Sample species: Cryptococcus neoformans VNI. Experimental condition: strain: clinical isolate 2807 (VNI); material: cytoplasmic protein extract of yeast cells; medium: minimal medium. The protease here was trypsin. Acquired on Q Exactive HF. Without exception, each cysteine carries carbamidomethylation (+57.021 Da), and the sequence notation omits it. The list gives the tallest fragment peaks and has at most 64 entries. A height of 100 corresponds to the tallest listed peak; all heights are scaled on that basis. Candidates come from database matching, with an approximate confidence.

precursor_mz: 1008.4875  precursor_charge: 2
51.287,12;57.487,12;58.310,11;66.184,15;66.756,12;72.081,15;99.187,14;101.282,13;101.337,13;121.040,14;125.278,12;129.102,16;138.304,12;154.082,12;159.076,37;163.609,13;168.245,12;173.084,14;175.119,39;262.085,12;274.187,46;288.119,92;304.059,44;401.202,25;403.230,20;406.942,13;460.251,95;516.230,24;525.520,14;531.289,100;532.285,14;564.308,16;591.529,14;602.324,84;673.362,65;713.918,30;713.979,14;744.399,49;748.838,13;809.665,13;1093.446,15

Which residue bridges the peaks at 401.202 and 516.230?
The two peaks differ by 115.028; this matches aspartate (D), residue mass 115.027.

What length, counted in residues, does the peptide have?
It contains 20 residues.

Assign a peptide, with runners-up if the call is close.
SAELDDTNAQNLAAAAGEVR
ID confidence: 99%

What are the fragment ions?
175.119,y1
274.187,y2
403.230,y3
460.251,y4
531.289,y5
602.324,y6
673.362,y7
744.399,y8
159.076,b2
288.119,b3
401.202,b4
516.230,b5
72.081,V immonium

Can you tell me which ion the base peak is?
m/z: 531.289 | Ion: y5 | Description: the last 5 residues (AGEVR), charge 1+